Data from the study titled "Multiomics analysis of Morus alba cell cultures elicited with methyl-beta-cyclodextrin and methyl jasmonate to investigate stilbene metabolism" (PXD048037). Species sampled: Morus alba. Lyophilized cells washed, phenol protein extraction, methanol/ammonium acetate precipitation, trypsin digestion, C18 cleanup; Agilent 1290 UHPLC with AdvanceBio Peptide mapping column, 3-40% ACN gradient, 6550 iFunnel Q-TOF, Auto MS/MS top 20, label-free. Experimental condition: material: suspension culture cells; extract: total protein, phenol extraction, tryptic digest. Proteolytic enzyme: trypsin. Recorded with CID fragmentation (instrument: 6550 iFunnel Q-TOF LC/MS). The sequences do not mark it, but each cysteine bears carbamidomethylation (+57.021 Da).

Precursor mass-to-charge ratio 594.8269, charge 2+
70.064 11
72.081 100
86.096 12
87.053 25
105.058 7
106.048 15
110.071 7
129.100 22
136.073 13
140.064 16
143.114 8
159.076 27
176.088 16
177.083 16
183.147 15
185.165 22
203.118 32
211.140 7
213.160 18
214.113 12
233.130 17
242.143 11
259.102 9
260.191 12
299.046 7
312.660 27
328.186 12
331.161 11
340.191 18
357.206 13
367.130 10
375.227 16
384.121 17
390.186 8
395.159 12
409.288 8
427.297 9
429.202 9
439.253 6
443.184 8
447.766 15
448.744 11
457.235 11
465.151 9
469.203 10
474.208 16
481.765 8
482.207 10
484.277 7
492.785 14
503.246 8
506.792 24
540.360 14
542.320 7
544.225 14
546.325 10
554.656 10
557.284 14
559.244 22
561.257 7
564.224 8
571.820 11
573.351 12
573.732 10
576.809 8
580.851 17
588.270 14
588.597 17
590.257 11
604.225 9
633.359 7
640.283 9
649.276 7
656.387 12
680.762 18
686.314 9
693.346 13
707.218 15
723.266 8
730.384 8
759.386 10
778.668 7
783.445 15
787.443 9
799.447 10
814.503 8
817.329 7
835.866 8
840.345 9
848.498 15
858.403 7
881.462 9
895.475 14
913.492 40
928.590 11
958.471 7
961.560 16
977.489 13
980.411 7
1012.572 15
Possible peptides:
* VLLTLDGSNVAS	near certain, 99%
Modifications: none; Elemental formula: C51H89N13O19; Monoisotopic mass: 1187.6398 Da; Precursor mass error: -0.4 ppm; Bonds covered: 7 of 11; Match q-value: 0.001; Protein match: N-carbamoylputrescine amidase (L484_022327, W9QRK3); Measured neutral mass: 1187.639 Da
Ion assignments:
m/z 72.081: Imm-V
m/z 86.096: Imm-L/I
m/z 106.048: y1
m/z 159.076: y2-H2O
m/z 185.165: a2
m/z 213.160: b2
m/z 259.102: int GSN
m/z 409.288: b4-H2O
m/z 427.297: b4
m/z 649.276: y7
m/z 799.447: b8
m/z 895.475: b9-H2O
m/z 913.492: b9
m/z 958.471: y10-H2O
m/z 1012.572: b10